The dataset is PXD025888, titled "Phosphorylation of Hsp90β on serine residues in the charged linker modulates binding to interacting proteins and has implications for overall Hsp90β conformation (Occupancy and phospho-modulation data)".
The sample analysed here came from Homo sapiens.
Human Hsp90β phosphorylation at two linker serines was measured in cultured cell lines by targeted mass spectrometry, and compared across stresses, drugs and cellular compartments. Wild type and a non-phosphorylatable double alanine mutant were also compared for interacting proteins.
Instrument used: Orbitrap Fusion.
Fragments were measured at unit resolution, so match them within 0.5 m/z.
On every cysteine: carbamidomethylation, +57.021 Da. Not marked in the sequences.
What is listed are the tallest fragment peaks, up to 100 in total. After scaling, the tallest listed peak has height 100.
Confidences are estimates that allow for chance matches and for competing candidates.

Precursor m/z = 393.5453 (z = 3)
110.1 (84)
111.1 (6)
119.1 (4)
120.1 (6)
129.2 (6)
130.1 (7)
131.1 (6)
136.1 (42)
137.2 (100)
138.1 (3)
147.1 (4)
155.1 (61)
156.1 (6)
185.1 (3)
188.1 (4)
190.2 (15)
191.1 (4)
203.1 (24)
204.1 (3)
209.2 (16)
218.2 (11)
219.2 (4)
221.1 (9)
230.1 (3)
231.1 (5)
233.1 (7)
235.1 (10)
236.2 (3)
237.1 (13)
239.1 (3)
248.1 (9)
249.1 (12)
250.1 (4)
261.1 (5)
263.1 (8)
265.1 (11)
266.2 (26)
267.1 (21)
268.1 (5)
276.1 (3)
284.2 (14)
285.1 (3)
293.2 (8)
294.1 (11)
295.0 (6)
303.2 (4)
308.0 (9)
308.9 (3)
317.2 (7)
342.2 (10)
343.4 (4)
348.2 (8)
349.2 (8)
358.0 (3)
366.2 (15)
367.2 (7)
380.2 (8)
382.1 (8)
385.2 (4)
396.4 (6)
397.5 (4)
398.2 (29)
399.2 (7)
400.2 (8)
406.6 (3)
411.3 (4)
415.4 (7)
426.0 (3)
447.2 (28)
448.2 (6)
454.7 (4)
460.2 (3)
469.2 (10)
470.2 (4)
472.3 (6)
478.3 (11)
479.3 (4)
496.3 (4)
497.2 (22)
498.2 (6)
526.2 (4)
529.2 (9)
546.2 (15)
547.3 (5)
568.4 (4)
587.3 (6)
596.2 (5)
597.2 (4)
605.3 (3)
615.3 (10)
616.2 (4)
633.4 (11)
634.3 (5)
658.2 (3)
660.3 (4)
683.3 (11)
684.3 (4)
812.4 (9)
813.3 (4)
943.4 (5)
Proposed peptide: K[+8.0142]VMEHVYEK[+8.0142]
Posterior probability: 0.99
Modifications: a heavy SILAC label on K1 and a heavy SILAC label on K9 | Theoretical neutral mass: 1177.6136 Da | Precursor mass error: +0.4 ppm | Explained intensity: 50% | Source protein: WD repeat-containing protein 48 (WDR48, Q8TAF3) | Position in protein: 595-603 | Taxon: Homo sapiens | Neutral mass: 1177.614 Da | Residues whose order the peaks leave open: none
Interpreted peaks:
y1: 155.1
y2: 284.2
y3: 447.2
y4: 546.2
y5: 683.3
y6: 812.4
y7: 943.4
y8(3+): 348.2
b4: 496.3
b4(2+): 249.1
b5: 633.4
y1-18: 137.2
y2-18: 266.2
y4-17: 529.2
b2-18: 218.2
b4-18: 478.3
b5-18: 615.3
y5(2+) or b8(3+): 342.2
H immonium: 110.1
Y immonium: 136.1
b4-18 iso1: 479.3
y4 iso1: 547.3
b5-18 iso1: 616.2
b5 iso1: 634.3
y5 iso1: 684.3
y6 iso1: 813.3